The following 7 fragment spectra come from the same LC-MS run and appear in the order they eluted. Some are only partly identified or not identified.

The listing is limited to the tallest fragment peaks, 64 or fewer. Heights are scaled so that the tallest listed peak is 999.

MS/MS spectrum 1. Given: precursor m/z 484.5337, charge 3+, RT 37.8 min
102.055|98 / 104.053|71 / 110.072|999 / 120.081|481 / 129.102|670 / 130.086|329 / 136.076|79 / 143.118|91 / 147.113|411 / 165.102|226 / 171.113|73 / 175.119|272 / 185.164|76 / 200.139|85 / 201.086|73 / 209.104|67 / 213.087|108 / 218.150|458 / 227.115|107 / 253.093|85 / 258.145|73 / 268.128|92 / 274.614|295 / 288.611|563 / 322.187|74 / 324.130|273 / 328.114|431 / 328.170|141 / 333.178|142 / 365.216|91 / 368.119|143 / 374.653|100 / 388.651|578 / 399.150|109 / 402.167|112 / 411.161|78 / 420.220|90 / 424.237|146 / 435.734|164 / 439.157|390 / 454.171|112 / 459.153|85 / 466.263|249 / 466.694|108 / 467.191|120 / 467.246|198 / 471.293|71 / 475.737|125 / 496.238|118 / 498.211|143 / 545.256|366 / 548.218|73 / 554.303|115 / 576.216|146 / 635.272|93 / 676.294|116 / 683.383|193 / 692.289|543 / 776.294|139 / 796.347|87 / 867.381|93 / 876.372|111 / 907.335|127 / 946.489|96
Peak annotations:
  110.072 H immonium
  129.102 y1-18
  388.651 b7^2+
  288.611 b5^2+
  218.150 y2
  328.114 internal PDD
  147.113 y1
  439.157 b4
  545.256 y5
  130.086 y1-17
  324.130 b6^2+
  576.216 b5
  368.119 b3
  498.211 y9-18^2+
  333.178 y3
  776.294 b7
  907.335 b8
  676.294 y6
  454.171 b8^2+
  876.372 y8
  399.150 internal PDDA
  213.087 internal PD
  102.055 E immonium
  459.153 internal MPDD
  200.139 y2-18
  253.093 b2
  411.161 a4
  548.218 a5
  201.086 internal AE
  104.053 M immonium
  209.104 internal AH
Interpretation: HDDAHAEMPDDAK
Estimated confidence: 99%
Alternative assignments: none
Modifications: none; Calculated mass: 1450.5783 Da; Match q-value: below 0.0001; Order taken from the database: H1-D2, P9-D10

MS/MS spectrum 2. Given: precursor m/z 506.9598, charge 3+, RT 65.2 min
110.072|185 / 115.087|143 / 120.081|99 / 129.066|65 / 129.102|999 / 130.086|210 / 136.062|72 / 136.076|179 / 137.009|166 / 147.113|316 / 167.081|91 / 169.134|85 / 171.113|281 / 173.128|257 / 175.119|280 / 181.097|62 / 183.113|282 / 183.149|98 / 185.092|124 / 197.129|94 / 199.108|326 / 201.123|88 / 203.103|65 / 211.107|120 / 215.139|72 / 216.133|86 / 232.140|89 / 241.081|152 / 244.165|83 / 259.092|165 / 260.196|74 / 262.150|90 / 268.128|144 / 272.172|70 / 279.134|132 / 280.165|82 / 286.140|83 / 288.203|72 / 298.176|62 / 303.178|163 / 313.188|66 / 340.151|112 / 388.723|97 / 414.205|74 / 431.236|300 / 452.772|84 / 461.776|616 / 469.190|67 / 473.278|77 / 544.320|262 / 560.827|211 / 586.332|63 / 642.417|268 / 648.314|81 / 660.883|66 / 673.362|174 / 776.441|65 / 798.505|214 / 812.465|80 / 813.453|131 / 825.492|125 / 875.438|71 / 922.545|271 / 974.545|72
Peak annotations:
  129.102 y1-18
  461.776 y8^2+
  199.108 b2
  147.113 y1
  171.113 a2
  922.545 y8
  560.827 y10^2+
  130.086 y1-17
  268.128 b3-18
  825.492 y7
  452.772 y8-18^2+
  286.140 b3
  280.165 internal PSL-18
  473.278 y13^3+
  660.883 y12^2+
  181.097 b2-18
  298.176 internal PSL
Interpretation: TPSLPTPPAREPKK
Estimated confidence: 90%
Alternative assignments: none
Modifications: none; Calculated mass: 1517.8566 Da; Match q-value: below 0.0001; Order taken from the database: P5-T6, P8-K13

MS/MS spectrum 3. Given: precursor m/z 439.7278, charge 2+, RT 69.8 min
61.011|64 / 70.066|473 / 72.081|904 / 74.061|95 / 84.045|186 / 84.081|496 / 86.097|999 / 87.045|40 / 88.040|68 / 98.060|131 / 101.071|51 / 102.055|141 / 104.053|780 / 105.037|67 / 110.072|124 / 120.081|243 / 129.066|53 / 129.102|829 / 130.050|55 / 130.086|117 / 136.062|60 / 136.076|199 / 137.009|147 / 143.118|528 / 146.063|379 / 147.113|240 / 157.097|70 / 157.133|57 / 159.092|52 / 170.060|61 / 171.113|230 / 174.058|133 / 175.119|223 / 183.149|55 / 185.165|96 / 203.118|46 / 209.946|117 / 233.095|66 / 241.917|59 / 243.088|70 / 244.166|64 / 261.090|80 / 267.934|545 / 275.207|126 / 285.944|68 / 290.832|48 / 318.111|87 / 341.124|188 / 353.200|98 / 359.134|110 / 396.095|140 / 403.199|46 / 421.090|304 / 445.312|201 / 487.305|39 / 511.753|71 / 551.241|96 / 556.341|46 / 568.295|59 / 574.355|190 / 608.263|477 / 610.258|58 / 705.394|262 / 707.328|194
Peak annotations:
  86.097 L/I immonium
  129.102 y1-18
  104.053 M immonium
  84.081 K-17 immonium
  146.063 a1
  705.394 y6
  147.113 y1
  445.312 y4
  574.355 y5
  84.045 E-18 immonium
  102.055 E immonium
  174.058 b1
  275.207 y2
  130.086 y1-17
  353.200 y6^2+
  318.111 internal MEG
  556.341 y5-18
Interpretation: [Acetyl]-MMEGLKK
Estimated confidence: 99%
Alternative assignments: none
Modifications: acetylation on the N-terminus; Calculated mass: 877.4401 Da; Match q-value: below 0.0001; Order taken from the database: G4-L5

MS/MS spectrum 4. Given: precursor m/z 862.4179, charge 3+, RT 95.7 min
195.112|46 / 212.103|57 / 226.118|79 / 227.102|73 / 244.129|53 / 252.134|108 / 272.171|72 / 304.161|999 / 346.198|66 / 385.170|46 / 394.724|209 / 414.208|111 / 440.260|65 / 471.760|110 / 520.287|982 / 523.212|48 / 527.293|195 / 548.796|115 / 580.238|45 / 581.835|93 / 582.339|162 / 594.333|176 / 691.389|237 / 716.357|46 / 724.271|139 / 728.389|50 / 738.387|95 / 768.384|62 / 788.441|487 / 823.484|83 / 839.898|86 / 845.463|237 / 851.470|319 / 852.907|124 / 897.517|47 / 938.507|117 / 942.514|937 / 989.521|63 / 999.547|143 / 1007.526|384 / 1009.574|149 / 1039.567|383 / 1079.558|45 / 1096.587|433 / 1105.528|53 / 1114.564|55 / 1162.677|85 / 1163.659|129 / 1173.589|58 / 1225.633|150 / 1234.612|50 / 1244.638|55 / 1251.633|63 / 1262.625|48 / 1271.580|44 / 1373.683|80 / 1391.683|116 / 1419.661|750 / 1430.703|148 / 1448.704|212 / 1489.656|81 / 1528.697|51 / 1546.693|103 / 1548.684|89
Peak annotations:
  304.161 b6-17^2+
  520.287 y11^2+
  942.514 y10
  788.441 y8
  1096.587 y12
  1007.526 b10-98
  1039.567 y11
  851.470 b8
  691.389 y7
  845.463 y9
  1448.704 b15-98
  394.724 y8^2+
  527.293 b5
  594.333 y6
  1225.633 y13
  938.507 b9
  1391.683 b14-98
  548.796 y12^2+
  414.208 b4
  471.760 y10^2+
  252.134 internal GPP
  1546.693 b15
  738.387 b7
  1489.656 b14
  226.118 internal GPA
  272.171 y2
  346.198 y7^2+
  440.260 y4
  212.103 internal PN
  195.112 internal PP
  385.170 internal PSAE
  1079.558 y12-17
  1271.580 b12-18
Interpretation: AADRLPNLSS[Phospho]PSAEGPPGPPPGPAPR
Estimated confidence: 95%
Alternative assignments: none
Modifications: phosphorylation on S10; Calculated mass: 2584.2435 Da; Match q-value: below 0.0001; Order taken from the database: A1-R4, P6-N7, S10-A13, P21-G22, P23-A24, P25-R26

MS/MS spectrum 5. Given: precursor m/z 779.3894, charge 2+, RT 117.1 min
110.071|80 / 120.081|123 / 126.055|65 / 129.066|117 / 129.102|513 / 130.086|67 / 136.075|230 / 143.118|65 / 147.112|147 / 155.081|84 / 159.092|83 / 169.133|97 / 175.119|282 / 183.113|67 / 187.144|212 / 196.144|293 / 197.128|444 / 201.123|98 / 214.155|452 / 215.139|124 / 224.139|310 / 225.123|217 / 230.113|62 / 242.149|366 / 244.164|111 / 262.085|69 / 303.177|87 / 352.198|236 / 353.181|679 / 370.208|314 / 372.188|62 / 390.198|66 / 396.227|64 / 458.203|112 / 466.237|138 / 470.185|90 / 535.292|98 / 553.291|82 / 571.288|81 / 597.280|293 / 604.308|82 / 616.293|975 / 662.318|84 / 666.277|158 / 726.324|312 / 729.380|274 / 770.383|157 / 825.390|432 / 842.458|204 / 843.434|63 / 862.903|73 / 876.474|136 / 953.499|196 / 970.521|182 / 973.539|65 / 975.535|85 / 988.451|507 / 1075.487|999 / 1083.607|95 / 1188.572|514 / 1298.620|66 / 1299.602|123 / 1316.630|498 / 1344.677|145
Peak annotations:
  1075.487 y8
  353.181 b3-17
  1188.572 y9
  988.451 y7
  1316.630 y10
  214.155 a2
  825.390 y6
  242.149 b2
  370.208 b3
  726.324 y5
  224.139 b2-18
  597.280 y4
  175.119 y1
  352.198 b3-18
  136.075 Y immonium
  225.123 b2-17
  770.383 prec-18^2+
  466.237 y3
  1299.602 y10-17
  201.123 internal LS
  303.177 y2
  183.113 internal LS-18
  1298.620 y10-18
Interpretation: QLQLSYVEMYQR
Estimated confidence: 99%
Alternative assignments: none
Modifications: none; Calculated mass: 1556.7657 Da; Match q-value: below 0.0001; Order taken from the database: Q1-L2

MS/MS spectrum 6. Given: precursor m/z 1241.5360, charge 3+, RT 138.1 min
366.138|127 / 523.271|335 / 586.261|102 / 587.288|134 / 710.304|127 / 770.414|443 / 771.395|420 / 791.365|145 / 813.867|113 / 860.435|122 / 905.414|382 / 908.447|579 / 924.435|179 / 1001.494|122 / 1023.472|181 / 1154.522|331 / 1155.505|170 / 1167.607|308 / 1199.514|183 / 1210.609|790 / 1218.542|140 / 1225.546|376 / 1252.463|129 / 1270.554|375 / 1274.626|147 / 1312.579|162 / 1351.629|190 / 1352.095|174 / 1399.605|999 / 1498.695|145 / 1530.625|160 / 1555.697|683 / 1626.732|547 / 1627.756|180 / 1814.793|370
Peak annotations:
  1399.605 y13
  1555.697 y15
  908.447 y8
  1626.732 y16
  771.395 y7
  1225.546 y11
  1270.554 b13-18
  1814.793 y18
  523.271 y5
  1154.522 y10
  1351.629 y27^2+
  1199.514 b12-18
  1023.472 y9
  1627.756 y33-98^2+
  1312.579 y12
  1530.625 b15-18
  1498.695 y14
  710.304 b14^2+
  813.867 y16^2+
Interpretation: EPGSGAARQS[Phospho]PVAMETASTGMAGVSSAMDHTFSTTSK
Estimated confidence: 80%
Alternative assignments: EPGS[Phospho]GAARQSPVAMETASTGMAGVSSAMDHTFSTTSK (prob. 10%)

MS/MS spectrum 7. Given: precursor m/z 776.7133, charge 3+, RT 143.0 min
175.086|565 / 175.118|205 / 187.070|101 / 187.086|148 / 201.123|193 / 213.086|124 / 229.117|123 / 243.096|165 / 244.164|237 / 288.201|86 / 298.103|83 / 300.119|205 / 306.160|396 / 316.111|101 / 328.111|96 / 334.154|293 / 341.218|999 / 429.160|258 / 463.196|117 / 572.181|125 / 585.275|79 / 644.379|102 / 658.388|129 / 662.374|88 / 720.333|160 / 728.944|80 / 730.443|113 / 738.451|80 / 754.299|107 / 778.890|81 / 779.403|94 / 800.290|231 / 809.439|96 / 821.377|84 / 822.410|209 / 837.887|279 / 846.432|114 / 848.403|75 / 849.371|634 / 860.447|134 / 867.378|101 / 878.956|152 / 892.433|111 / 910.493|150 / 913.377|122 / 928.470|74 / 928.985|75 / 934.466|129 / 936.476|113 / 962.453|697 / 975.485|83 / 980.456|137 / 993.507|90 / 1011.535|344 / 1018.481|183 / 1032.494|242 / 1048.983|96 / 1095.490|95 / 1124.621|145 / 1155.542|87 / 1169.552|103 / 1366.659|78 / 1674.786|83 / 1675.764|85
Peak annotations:
  341.218 y3
  962.453 b8
  849.371 b7
  244.164 y2
  720.333 b6
  572.181 internal PDDED
  328.111 internal PDD
  821.377 a7
  1366.659 y12
Interpretation: DGYRLDEIPDDEDLDLIPPK
Estimated confidence: 90%
Alternative assignments: none
Modifications: none; Calculated mass: 2327.1169 Da; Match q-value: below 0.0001; Order taken from the database: D1-D6, P9-I17, P19-K20

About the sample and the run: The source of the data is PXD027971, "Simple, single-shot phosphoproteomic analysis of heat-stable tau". The study's record names Macaca mulatta and Rattus norvegicus. The sample: material: dorsolateral prefrontal cortex; time: 25.3 years of age; age group: aged; extract: heat-stable fraction, total lysate (unenriched). Proteolytic enzyme: trypsin. Spectra were acquired on Q Exactive.